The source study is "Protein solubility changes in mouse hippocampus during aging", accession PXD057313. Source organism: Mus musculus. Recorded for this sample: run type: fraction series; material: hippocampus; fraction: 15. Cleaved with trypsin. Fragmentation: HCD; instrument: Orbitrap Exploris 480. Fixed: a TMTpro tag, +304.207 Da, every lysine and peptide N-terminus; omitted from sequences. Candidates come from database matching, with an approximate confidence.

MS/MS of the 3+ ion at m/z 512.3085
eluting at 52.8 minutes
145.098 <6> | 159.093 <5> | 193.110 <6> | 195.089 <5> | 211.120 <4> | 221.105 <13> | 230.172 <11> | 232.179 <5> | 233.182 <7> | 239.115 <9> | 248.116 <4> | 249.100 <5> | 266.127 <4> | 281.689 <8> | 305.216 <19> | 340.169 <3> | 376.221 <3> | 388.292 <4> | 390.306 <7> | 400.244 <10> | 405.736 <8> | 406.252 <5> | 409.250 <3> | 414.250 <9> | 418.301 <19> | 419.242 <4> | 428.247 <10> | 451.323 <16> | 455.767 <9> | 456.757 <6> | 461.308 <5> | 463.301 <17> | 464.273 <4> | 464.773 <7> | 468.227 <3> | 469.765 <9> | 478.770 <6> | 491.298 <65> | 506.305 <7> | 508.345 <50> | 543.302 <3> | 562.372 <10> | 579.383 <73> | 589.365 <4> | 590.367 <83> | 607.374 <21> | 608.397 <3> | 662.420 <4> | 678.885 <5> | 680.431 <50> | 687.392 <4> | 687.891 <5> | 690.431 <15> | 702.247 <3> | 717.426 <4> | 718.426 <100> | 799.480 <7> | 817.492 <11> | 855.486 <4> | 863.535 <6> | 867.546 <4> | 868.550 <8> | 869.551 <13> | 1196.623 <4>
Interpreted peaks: 451.32 y(1)+ +K, 508.35 y(2)+ +G, 579.38 y(3)+ +A, 680.43 y(4)+ +T, 817.49 y(5)+ +H, 409.25 y(5)++, 491.30 b(1)+ +W, 590.37 b(2)+ +V, 718.43 b(3)+ +Q, 855.49 b(4)+ +H, 428.25 b(4)++, 478.77 b(5)++ +T, 662.42 y(4)-H2O+, 799.48 y(5)-H2O+, 400.24 y(5)-H2O++, 464.27 y(6)-H2O++, 419.24 b(4)-H2O++, 469.77 b(5)-H2O++, 463.30 a(1)+, 562.37 a(2)+, 690.43 a(3)+, 506.31 parent-H2O+++, 211.12 int. HT-CO, 221.11 int. HT-H2O, 239.12 int. HT, 266.13 int. QH, 159.09 imm W, 305.22 cleaved tag
Leading candidate: WVQHTAGK, probability 99%
PTMs: only the fixed ones
Formula: C58[13C]14H113N15[15N]4O17
Error: +8.1 ppm
Bonds covered: 7 of 7
Organism: Mus musculus
Order taken from the database: none